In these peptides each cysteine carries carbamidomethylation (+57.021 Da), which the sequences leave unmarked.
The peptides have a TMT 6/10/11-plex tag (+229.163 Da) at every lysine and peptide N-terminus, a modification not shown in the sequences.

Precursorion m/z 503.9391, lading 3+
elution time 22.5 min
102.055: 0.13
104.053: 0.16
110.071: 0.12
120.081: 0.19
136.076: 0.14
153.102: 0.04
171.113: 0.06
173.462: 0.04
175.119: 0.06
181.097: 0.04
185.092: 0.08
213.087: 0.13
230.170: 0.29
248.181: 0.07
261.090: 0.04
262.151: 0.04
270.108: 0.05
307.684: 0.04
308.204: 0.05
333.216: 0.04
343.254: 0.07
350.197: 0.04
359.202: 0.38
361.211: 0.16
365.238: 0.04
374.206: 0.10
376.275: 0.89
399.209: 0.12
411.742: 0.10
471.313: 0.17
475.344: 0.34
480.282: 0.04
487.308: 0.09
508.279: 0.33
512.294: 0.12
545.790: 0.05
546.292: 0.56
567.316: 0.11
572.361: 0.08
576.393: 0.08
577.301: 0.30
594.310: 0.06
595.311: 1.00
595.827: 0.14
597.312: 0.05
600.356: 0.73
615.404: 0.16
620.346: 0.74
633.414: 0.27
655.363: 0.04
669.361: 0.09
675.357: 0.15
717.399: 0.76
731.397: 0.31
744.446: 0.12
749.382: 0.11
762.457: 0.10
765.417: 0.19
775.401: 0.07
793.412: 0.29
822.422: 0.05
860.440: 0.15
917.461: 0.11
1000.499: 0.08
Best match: MFSPTPDEK
Confidence in the match: 0.99
Mods: only the fixed ones
Share of listed intensity explained: 54%
Protein: Carboxypeptidase Z (CPZ, Q66K79)
Taxon: Homo sapiens
Measured neutral mass: 1508.795 Da
Residues whose order the peaks leave open: P4-T5, D7-E8
Assignments: 102.055: imm E | 104.053: imm M | 120.081: imm F | 185.092: internal SP | 213.087: internal PD | 230.170: whole tag | 333.216: a1 | 350.197: y4-H2O(2+) | 359.202: y4(2+) | 361.211: b1 | 376.275: y1 | 480.282: a2 | 487.308: y2-H2O | 508.279: b2 | 567.316: a3 | 577.301: b3-H2O | 595.311: b3 | 620.346: y3 | 717.399: y4 | 765.417: a5 | 775.401: b5-H2O | 793.412: b5

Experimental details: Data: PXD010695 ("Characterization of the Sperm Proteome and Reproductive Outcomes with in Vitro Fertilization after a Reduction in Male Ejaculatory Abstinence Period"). Origin (species): Homo sapiens. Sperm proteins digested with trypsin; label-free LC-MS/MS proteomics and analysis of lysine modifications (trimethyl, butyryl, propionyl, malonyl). Sample conditions: material: sperm from semen; clinical group: normal. Proteolytic enzyme: trypsin. Instrument: Orbitrap Fusion, HCD.